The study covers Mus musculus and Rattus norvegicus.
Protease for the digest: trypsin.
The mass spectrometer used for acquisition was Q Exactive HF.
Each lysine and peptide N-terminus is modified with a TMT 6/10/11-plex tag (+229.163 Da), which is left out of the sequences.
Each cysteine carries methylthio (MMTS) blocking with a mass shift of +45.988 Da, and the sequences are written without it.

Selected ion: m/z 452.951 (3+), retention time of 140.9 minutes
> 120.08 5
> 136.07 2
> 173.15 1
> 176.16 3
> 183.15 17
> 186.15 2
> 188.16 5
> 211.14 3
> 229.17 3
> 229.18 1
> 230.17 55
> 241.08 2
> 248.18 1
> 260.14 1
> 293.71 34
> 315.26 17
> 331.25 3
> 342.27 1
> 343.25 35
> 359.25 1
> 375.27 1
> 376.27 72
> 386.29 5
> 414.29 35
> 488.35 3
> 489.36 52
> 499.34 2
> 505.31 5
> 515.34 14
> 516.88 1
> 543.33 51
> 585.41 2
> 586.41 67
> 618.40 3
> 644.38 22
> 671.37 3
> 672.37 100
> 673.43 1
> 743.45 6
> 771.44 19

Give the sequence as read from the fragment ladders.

The precursor has m/z 452.951 and charge 3+, which gives a neutral mass of 1355.831 Da.

With water plus a proton (19.018) as the starting point, the y ladder from the C-terminus reads:
y1 376.27: +357.25 = K(+229.16)
y2 489.36: +113.09 = L/I
y3 586.41: +97.05 = P
Whole peptide (MH+) minus the last y ion: 770.43 = a gap of unknown composition

b-ion ladder, read starting at the N-terminus, from a single proton (1.007):
b1 343.25: +342.24 = L/I with the terminal +229.16
b2 414.29: +71.04 = A
b3 543.33: +129.04 = E
b4 672.37: +129.04 = E
b5 771.44: +99.07 = V
From the last b ion to the whole peptide (MH+, less water): 567.39 = a gap of unknown composition

This spectrum was matched to LAEEVPLK, which has a computed mass of 1355.843 Da. These steps cannot tell L from I.

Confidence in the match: 99%
Fragment ions: 183.15 = internal PL-CO; 211.14 = internal PL; 230.17 = intact tag; 293.71 = y3++; 315.26 = a1; 343.25 = b1; 359.25 = y1-NH3; 376.27 = y1; 386.29 = a2; 414.29 = b2; 489.36 = y2; 515.34 = a3; 543.33 = b3; 586.41 = y3; 644.38 = a4; 672.37 = b4; 743.45 = a5; 771.44 = b5